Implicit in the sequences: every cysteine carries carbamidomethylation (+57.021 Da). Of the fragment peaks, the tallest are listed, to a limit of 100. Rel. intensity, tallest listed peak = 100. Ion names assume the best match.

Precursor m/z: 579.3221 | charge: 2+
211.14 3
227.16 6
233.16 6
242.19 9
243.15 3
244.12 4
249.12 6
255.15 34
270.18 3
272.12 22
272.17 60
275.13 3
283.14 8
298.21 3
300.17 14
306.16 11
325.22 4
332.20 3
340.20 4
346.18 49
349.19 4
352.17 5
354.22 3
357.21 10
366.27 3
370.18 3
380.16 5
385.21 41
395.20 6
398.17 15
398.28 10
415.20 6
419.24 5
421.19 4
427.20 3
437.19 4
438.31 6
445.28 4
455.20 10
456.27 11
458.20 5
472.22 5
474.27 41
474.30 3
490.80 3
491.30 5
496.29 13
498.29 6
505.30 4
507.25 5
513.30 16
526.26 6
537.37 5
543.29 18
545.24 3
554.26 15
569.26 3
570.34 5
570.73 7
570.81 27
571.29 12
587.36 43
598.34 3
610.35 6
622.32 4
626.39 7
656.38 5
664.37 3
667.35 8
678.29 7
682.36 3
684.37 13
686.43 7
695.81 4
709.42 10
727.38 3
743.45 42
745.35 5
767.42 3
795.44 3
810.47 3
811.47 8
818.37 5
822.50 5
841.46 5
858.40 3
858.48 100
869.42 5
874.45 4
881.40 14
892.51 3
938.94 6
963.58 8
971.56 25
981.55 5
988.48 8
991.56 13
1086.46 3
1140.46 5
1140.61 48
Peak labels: 249.12 y2, 346.18 y3, 474.27 y4, 587.36 y5, 686.43 y6, 743.45 y7, 858.48 y8, 971.56 y9, 300.17 b2, 415.20 b3, 472.22 b4, 571.29 b5, 684.37 b6, 570.34 y5-NH3, 841.46 y8-NH3, 795.44 b7-NH3, 892.51 b8-NH3, 991.56 b9-NH3, 496.29 b9-NH3++, 272.17 a2, 543.29 a5, 656.38 a6, 570.81 precursor-NH3++, 242.19 internal LK, 270.18 internal GVL, 272.12 internal DGV, 325.22 internal KPV, 385.21 internal LDGV, 398.28 internal GVLK
Putative peptide: WLDGVLKPVM
Confidence: 99%
Other possibilities: n/a
PTMs: none | Molecular formula: C55H88N12O13S | Matched intensity: 56% | Measured neutral mass: 1156.630 Da | Specificity: one end was not made by the enzyme | Stretches of unproven order: V9-M10

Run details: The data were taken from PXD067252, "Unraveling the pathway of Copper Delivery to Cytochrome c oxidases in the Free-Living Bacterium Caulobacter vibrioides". Biological source: Caulobacter vibrioides NA1000. Experimental condition: strain: NA1000; material: whole cells. The peptides come from proteins digested with trypsin. Run on timsTOF Pro.